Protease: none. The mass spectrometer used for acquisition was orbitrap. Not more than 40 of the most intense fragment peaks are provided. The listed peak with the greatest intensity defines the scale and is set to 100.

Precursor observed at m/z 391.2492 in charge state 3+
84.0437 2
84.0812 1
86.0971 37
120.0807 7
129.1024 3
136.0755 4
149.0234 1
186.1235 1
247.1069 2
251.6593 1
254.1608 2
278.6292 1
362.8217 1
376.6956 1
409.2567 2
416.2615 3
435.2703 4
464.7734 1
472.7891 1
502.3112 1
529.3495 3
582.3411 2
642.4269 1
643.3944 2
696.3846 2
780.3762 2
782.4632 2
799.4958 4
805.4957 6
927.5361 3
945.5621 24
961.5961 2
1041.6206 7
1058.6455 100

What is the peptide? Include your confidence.
IPRYIIRQL
Reliability: near certain

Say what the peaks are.
84.0437 immonium Q-NH3, 86.0971 immonium L/I, 136.0755 immonium Y, 254.1608 PR internal, 416.2615 y3, 472.7891 y7-NH3++, 529.3495 y4, 642.4269 y5, 643.3944 b5, 799.4958 PRYIIR internal, 805.4957 y6, 961.5961 y7, 1041.6206 y8-NH3, 1058.6455 y8

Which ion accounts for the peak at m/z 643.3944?
The peak at m/z 643.3944 is b5: the first 5 residues (IPRYI), charge 1+.

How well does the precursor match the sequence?
The expected m/z is 391.2485, making the error +1.8 ppm.

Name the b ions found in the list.
b5.